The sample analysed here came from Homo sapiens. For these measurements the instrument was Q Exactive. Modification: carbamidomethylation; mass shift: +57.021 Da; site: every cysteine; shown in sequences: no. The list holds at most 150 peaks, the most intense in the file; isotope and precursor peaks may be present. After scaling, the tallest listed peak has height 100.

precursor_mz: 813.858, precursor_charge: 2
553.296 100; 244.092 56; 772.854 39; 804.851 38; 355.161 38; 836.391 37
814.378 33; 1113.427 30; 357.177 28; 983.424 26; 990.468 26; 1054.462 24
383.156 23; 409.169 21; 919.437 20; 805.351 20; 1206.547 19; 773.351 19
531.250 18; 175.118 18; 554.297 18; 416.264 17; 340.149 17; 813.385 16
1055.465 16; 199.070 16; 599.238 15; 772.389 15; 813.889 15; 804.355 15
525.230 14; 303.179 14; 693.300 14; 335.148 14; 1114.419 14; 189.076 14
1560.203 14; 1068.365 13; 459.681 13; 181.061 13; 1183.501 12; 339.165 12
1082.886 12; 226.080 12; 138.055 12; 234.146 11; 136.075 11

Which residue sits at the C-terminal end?
Arginine (R)

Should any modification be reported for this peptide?
Yes, as follows: oxidation on M7 and oxidation on M9.

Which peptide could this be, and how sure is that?
QDLSEAM(ox)SM(ox)GELQR, secure

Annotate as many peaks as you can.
[(244.092, "b2"), (804.851, "precursor-H2O++"), (836.391, "y7"), (357.177, "b3"), (983.424, "y8"), (990.468, "y9-CH4SO"), (1054.462, "y9"), (919.437, "y8-CH4SO"), (805.351, "precursor-H2O++ isotope"), (1206.547, "y11-CH4SO"), (175.118, "y1"), (416.264, "y3"), (340.149, "b3-NH3"), (1055.465, "y9 isotope"), (772.389, "y7-CH4SO"), (303.179, "y2"), (1183.501, "y10"), (339.165, "b3-H2O"), (226.080, "b2-H2O")]

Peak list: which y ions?
y1, y2, y3, y7, y8, y9 and y10.

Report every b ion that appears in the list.
b2 and b3.

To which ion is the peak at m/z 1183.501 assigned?
The annotation at m/z 1183.501 is y10, which stands for the last 10 residues (EAMSMGELQR), charge 1+.

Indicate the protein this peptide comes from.
ADP-ribosylation factor-like protein 10 (ARL10, Q8N8L6), residues 187 to 200.